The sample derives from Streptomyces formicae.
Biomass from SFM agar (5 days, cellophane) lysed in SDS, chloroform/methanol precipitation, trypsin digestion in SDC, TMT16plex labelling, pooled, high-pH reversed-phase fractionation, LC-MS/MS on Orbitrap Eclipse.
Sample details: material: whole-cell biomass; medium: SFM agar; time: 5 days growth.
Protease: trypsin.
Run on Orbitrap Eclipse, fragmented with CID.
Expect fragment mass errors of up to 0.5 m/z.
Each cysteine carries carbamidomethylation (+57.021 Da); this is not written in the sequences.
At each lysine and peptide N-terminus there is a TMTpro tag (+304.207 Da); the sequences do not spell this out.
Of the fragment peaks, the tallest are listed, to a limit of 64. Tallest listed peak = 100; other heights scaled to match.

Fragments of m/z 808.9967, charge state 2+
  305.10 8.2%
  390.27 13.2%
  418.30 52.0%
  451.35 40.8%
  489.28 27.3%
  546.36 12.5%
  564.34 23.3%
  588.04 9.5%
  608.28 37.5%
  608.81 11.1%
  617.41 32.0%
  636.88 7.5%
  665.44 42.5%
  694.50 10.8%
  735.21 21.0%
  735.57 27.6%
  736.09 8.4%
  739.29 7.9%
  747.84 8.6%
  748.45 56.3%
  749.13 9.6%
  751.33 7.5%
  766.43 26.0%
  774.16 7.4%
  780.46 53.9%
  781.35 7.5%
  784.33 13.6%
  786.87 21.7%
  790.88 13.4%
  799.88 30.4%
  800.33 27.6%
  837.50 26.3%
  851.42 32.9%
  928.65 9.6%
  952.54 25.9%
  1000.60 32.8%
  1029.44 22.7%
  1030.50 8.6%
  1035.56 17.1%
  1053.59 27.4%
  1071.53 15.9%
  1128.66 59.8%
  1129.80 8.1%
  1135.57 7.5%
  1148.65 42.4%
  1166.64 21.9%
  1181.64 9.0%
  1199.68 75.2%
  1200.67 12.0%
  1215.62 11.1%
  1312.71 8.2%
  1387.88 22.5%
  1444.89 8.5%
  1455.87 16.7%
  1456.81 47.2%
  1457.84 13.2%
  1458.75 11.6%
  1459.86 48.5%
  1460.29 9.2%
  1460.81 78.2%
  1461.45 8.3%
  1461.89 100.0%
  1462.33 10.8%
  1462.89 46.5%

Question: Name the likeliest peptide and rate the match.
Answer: LAGAYATTLK - 99%

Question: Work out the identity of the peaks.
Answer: {"451.35": "y1", "564.34": "y2", "665.44": "y3", "766.43": "y4", "837.50": "y5", "1000.60": "y6", "1071.53": "y7", "1128.66": "y8", "1199.68": "y9", "418.30": "b1", "489.28": "b2", "546.36": "b3", "617.41": "b4", "780.46": "b5", "851.42": "b6", "952.54": "b7", "1053.59": "b8", "1166.64": "b9", "748.45": "y4-H2O", "1181.64": "y9-H2O", "1035.56": "b8-H2O", "1148.65": "b9-H2O", "390.27": "a1", "799.88": "parent-H2O(2+)", "781.35": "b5+i", "1129.80": "y8+i", "1200.67": "y9+i"}

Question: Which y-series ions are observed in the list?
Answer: y1, y2, y3, y4, y5, y6, y7, y8 and y9.

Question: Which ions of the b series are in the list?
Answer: b1, b2, b3, b4, b5, b6, b7, b8 and b9.

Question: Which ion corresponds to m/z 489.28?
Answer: m/z 489.28: b2, the first 2 residues (LA), charge 1+.

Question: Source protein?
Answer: Mannose-1-phosphate guanylyltransferase / Phosphomannomutase (KY5_1117c, A0A291Q3S1), residues 406 to 415 (not unique: other genes encoding it, 1).